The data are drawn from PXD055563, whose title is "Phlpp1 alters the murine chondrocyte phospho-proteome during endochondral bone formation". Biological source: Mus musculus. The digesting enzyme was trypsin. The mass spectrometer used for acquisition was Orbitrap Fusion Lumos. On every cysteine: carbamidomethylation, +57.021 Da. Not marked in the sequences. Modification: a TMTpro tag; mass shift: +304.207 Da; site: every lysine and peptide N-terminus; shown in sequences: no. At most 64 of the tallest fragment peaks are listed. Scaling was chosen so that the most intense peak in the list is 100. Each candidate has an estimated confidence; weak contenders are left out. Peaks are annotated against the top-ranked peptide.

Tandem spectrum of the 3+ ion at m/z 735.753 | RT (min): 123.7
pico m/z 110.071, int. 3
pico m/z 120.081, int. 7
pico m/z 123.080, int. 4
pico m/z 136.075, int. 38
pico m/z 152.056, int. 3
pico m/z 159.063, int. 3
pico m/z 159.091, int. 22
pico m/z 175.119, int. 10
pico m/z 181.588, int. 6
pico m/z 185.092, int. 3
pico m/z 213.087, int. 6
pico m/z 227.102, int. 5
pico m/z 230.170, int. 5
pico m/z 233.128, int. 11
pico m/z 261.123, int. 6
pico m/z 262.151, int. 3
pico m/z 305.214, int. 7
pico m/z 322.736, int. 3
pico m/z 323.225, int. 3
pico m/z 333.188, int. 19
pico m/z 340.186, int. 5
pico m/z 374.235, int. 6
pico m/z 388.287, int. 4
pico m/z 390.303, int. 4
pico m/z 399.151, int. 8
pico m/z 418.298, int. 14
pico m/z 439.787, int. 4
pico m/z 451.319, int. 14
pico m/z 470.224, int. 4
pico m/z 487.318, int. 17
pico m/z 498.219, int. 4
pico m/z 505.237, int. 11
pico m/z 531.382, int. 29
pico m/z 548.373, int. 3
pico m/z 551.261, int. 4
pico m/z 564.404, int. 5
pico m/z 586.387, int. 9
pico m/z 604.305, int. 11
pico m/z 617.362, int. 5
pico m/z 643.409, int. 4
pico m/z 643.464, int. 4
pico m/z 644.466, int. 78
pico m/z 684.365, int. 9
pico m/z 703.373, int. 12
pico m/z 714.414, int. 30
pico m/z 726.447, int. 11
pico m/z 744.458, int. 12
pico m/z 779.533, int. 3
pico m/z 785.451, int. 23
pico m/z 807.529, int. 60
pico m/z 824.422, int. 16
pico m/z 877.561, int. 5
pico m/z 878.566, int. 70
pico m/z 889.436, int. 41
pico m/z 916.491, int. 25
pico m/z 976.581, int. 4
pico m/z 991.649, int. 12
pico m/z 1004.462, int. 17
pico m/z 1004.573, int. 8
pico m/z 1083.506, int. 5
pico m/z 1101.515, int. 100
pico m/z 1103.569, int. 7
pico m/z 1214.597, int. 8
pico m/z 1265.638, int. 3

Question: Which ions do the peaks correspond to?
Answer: {"immonium Y": 136.075, "y1+": 175.119, "int(PD-CO)": 185.092, "int(PD)": 213.087, "tag ion": 305.214, "y3+": 333.188, "a1+": 390.303, "int(PDGE)": 399.151, "b1+": 418.298, "int(PDGEV)": 498.219, "y5+": 505.237, "b2+": 531.382, "y11++": 551.261, "y6+": 604.305, "b3+": 644.466, "y7+": 703.373, "a4+": 779.533, "b4+": 807.529, "b5+": 878.566, "y9+": 889.436, "b6+": 991.649, "y10+": 1004.462, "y11-H2O+": 1083.506, "y11+": 1101.515, "y12+": 1214.597}

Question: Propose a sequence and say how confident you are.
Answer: LLIYAILPDGEVVGDSAR
Estimated probability: 99%

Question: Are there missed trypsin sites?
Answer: Count: 0.